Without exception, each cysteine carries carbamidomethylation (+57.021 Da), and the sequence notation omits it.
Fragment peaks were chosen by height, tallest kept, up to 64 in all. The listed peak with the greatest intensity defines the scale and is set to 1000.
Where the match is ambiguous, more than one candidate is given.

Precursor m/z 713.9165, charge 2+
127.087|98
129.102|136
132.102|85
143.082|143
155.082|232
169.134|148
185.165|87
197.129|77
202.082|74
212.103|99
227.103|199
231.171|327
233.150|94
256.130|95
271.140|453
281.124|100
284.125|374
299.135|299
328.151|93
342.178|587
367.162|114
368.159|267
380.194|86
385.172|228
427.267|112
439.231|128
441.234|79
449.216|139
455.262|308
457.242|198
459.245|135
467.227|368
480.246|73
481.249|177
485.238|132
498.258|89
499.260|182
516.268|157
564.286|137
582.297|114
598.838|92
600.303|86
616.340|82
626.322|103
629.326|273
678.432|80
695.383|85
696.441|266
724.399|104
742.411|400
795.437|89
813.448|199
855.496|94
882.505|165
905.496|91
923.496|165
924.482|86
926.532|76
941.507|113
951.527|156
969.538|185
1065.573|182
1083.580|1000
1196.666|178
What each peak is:
- 132.102: y_1+ +L
- 231.171: y_2+ +V
- 143.082: b_2+ +AA
- 271.140: b_3+ +Q
- 342.178: b_4+ +A
- 455.262: b_5+ +I
- 696.441: b_7+ +KL
- 882.505: b_9+ +GE
- 969.538: b_10+ +S
- 1083.580: b_11+ +N
- 1196.666: b_12+ +I
- 598.838: b_12++
- 678.432: b_7-H2O+
- 951.527: b_10-H2O+
- 1065.573: b_11-H2O+
- 427.267: a_5+
Rank 1: AAQAIKLGESNIVL
Confidence in the match: confident, 99%
Elemental formula: C63H111N17O20 | Error: -0.5 ppm | Matched intensity: 38% | Cleavages seen: 10 of 13 | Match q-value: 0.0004 | Protein match: 3-ketoacyl-CoA thiolase, mitochondrial (acaa-2, O45552) | Cleavage: one end was not made by the enzyme

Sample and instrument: Source species: Caenorhabditis elegans. Sample conditions: strain: syp-4::ha(ie29); gfp::cosa-1(meIs8); genotype: HA-tagged SYP-4, GFP-tagged COSA-1; material: meiotic nuclei from germline; time: young adult (48 hours after L1); medium: peptone-enriched nematode growth medium with E. coli OP50; treatment: bait: anti-HA antibody (SYP-4::HA); extract: anti-HA immunoprecipitation, in-gel digestion. The peptides come from proteins digested with chymotrypsin.